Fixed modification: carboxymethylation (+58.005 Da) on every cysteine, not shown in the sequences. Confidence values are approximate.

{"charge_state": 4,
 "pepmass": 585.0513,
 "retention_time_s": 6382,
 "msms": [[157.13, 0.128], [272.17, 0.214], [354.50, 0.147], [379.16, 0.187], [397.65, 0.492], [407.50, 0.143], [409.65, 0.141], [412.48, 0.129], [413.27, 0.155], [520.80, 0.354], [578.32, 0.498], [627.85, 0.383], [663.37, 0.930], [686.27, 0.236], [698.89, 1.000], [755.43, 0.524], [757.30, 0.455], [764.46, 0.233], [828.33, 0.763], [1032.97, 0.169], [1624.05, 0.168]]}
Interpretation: DPDTEQAALAAVDYINKHLPR
Confidence in the match: 95%
Calculated mass: 2336.1761 Da; Precursor error: +0.0 ppm; Share of listed intensity explained: 75%; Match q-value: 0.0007; Organism: Bos taurus; Measured neutral mass: 2336.176 Da; Residues the ladder does not order: D1-Q6, Y14-I15, N16-L19, P20-R21
Peaks accounted for: {"y12²⁺": 698.89, "y11²⁺": 663.37, "b8": 828.33, "y13²⁺": 755.43, "y9²⁺": 578.32, "b7": 757.30, "y10²⁺": 627.85, "y8²⁺": 520.80, "b6": 686.27, "y6": 764.46, "y2": 272.17}

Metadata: The sample originates from Homo sapiens. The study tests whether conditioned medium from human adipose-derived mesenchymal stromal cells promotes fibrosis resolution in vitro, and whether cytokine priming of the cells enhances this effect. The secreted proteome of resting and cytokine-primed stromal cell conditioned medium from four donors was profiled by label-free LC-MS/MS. Recorded for this sample: strain: adipose-derived mesenchymal stromal cells; material: conditioned medium; treatment: none (resting); extract: proteins retained on 3 kDa filter. enzyme=trypsin. Instrument = Orbitrap Fusion.